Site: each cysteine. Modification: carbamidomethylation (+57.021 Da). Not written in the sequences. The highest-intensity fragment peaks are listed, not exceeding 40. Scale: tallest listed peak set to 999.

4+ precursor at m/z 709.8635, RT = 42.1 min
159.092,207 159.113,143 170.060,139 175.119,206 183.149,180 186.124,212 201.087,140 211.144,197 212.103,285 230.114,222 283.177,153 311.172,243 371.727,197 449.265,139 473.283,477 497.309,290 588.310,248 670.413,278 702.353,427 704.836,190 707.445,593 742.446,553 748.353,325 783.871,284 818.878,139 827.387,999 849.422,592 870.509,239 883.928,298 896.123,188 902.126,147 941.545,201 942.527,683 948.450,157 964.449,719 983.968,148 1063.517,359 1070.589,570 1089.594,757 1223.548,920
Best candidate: GTKPLPLYAEISASGKCVDFNDNALR
Estimated confidence: 99%
Elemental formula: C124H198N34O40S | Intensity explained: 68% | Bonds covered: 17 of 25 | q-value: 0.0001 | Taxon: Drosophila melanogaster | Measured neutral mass: 2835.425 Da
Marked peaks: 175.119 y(1) | 473.283 y(4) | 588.310 y(5) | 702.353 y(6) | 849.422 y(7) | 964.449 y(8) | 1063.517 y(9) | 1223.548 y(10) | 704.836 y(12)++ | 748.353 y(13)++ | 783.871 y(14)++ | 827.387 y(15)++ | 883.928 y(16)++ | 948.450 y(17)++ | 983.968 y(18)++ | 497.309 b(5) | 707.445 b(7) | 870.509 b(8) | 941.545 b(9) | 1070.589 b(10) | 818.878 y(15)-NH3++ | 183.149 PL-CO internal | 186.124 GK internal | 201.087 AE internal | 211.144 PL internal

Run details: Organism(s): Drosophila melanogaster. Ovaries lysed in SDS, acetone precipitated, urea denatured, reduced, alkylated, trypsin digested; biotinylated peptides enriched on streptavidin beads and eluted with acetonitrile/TFA; label-free LC-MS/MS on Orbitrap Eclipse. The sample: material: ovary; genotype: transgenic Zucchini-TurboID; treatment: bait: Zucchini-TurboID; extract: streptavidin-enriched biotinylated peptides. Enzyme used for proteolysis: trypsin. Acquisition: HCD on Orbitrap Eclipse.